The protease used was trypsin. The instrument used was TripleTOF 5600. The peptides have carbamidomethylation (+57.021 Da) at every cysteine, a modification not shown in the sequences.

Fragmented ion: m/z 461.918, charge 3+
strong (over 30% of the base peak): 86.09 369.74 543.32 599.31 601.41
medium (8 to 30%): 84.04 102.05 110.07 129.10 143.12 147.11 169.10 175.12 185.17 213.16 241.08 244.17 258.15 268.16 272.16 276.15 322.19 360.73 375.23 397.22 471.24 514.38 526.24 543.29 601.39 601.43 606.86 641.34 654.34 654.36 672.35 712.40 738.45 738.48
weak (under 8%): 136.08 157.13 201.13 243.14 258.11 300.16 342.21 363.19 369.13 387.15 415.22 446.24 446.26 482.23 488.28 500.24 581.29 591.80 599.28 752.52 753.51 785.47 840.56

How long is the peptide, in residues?
Residues: 12.

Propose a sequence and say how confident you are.
VIEEQLEPAVEK [near certain, 99%]

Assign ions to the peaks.
543.32 is y_5; 86.09 is imm. L/I; 599.31 is b_5; 276.15 is y_2; 213.16 is b_2; 712.40 is b_6; 654.34 is y_6-H2O; 185.17 is a_2; 672.35 is y_6; 272.16 is y_5(2+); 375.23 is y_3; 471.24 is b_4; 258.15 is y_2-H2O; 147.11 is y_1; 342.21 is b_3; 581.29 is b_5-H2O; 387.15 is int. EEQ; 258.11 is int. EQ; 446.26 is y_4

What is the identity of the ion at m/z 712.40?
m/z 712.40 = b_6; the first 6 residues (VIEEQL), charge 1+.

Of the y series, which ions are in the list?
y1, y2, y3, y4, y5 and y6.

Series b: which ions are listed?
b2, b3, b4, b5 and b6.